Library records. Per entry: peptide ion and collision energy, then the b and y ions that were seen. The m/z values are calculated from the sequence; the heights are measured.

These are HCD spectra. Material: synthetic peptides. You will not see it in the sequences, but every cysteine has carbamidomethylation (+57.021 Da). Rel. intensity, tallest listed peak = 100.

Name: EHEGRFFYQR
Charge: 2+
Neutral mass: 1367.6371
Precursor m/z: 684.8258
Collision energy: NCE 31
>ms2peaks
1. 175.119   38% [y1]
2. 267.109   30% [b2]
3. 303.178   3% [y2]
4. 396.151   13% [b3]
5. 466.241   4% [y3]
6. 487.254   61% [y7++]
7. 551.775   4% [y8++]
8. 597.770   3% [b9++]
9. 609.274   5% [b5]
10. 613.309   10% [y4]
11. 620.305   100% [y9++]
12. 760.378   17% [y5]
13. 1066.474   3% [b8]
14. 1194.533   19% [b9]
$$$$

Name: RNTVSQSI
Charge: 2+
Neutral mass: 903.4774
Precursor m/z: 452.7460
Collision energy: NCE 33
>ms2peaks
1. 132.102   54% [y1]
2. 219.134   68% [y2]
3. 236.137   8% [b4++]
4. 271.151   5% [b2]
5. 279.653   7% [b5++]
6. 372.199   29% [b3]
7. 471.267   63% [b4]
8. 558.299   50% [b5]
9. 686.358   100% [b6]
10. 773.390   54% [b7]
$$$$

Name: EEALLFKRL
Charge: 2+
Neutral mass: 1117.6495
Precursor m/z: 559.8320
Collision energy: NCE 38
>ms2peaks
1. 259.092   32% [b2]
2. 282.187   3% [y4++]
3. 288.203   10% [y2]
4. 330.130   21% [b3]
5. 338.729   9% [y5++]
6. 395.271   4% [y6++]
7. 416.234   1% [b7++]
8. 416.298   18% [y3]
9. 430.789   5% [y7++]
10. 443.214   3% [b4]
11. 494.285   4% [b8++]
12. 495.311   1% [y8++]
13. 563.366   100% [y4]
14. 676.450   98% [y5]
15. 789.535   35% [y6]
16. 860.572   43% [y7]
17. 989.614   4% [y8]
$$$$